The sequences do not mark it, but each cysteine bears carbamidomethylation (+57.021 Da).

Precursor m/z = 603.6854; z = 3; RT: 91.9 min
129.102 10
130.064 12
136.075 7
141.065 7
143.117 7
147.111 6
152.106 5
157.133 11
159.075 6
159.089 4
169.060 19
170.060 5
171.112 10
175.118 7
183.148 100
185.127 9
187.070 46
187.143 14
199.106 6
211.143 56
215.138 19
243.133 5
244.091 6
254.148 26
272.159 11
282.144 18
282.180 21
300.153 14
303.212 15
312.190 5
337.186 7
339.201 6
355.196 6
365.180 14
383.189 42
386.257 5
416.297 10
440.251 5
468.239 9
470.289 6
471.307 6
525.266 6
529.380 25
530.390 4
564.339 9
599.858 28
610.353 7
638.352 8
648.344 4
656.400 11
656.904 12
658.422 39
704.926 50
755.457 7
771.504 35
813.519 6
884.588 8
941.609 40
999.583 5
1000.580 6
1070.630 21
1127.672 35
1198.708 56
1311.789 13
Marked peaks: 129.102 is y1-H2O, 143.117 is internal GL-CO, 147.111 is y1, 157.133 is internal LA-CO, 159.075 is a2, 169.060 is b2-H2O, 171.112 is internal GL, 183.148 is internal PL-CO, 185.127 is internal LA, 187.070 is b2, 187.143 is internal LT-CO, 199.106 is internal TP, 211.143 is internal PL, 215.138 is internal LT, 243.133 is internal LE, 244.091 is internal GEG, 272.159 is a3, 282.144 is b3-H2O, 282.180 is internal PLA, 300.153 is b3, 303.212 is y2, 312.190 is internal LTP, 339.201 is internal PLAG, 383.189 is b4-H2O, 386.257 is y6 2+, 416.297 is y3, 468.239 is internal PLAGE, 471.307 is y8 2+, 525.266 is internal PLAGEG, 529.380 is y4, 564.339 is y10 2+, 599.858 is y11 2+, 656.400 is y12 2+, 656.904 is y12 2+ iso1, 658.422 is y5, 704.926 is y13 2+, 755.457 is y14 2+, 771.504 is y6, 884.588 is y7, 941.609 is y8, 1127.672 is y10, 1198.708 is y11, 1311.789 is y12
Candidate peptides:
#1 EGLTPLAGEGLLELIRK | 0.99
Modifications: none | Chemical formula: C81H141N21O25 | Monoisotopic mass: 1808.0407 Da | Precursor mass error: -3.5 ppm | Explained intensity: 83% | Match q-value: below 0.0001 | Protein: Beta sliding clamp (dnaN, A0A0K2G663) | Taxon: Nitrospira moscoviensis | Order not shown by the fragments: E1-G2, G8-E9

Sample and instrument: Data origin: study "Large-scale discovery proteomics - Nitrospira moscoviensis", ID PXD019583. The sample is from Nitrospira moscoviensis. Sample conditions: run type: fraction series; strain: M-1; genome: NZ_CP011801.1; material: cells; medium: NOB mineral salts medium with nitrite; setting: membrane bioreactor, steady state; extract: soluble protein fraction, high pH reversed-phase fractionated; fraction: high pH fraction 6. Digestion was done with trypsin. Source instrument: Q Exactive.